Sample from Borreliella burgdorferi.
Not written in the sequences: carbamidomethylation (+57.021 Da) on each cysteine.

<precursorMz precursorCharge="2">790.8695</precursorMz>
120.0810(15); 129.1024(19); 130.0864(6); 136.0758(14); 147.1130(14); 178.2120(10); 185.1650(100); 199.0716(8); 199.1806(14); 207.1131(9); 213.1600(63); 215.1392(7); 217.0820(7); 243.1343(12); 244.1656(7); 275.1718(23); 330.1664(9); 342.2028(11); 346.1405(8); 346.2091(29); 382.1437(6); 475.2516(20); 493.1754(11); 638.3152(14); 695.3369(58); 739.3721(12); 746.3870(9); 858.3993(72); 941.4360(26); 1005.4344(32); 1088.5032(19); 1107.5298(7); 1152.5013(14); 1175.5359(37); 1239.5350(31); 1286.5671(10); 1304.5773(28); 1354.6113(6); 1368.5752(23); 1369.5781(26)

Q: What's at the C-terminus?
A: K, lysine.

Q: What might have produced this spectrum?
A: VLESFM(+15.99)YGYEAGAK - 0.99

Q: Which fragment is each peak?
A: y1 +K = 147.11 | y3 +GA = 275.17 | y4 +A = 346.21 | y5 +E = 475.25 | y6 +Y = 638.32 | y7 +G = 695.34 | y8 +Y = 858.40 | y9 +M(+15.99) = 1005.43 | y10 +F = 1152.50 | y11 +S = 1239.54 | y12 +E = 1368.58 | b2 +VL = 213.16 | b3 +E = 342.20 | y1-H2O = 129.10 | y1-NH3 = 130.09 | y9-CH4SO = 941.44 | y10-CH4SO = 1088.50 | y11-CH4SO = 1175.54 | y12-CH4SO = 1304.58 | a2 = 185.17 | int ES-H2O = 199.07 | int LE-CO = 215.14 | int ES = 217.08 | int LE = 243.13 | int LES = 330.17 | int SFM(+15.99) = 382.14 | F immonium = 120.08 | Y immonium = 136.08 | y12 M+1 = 1369.58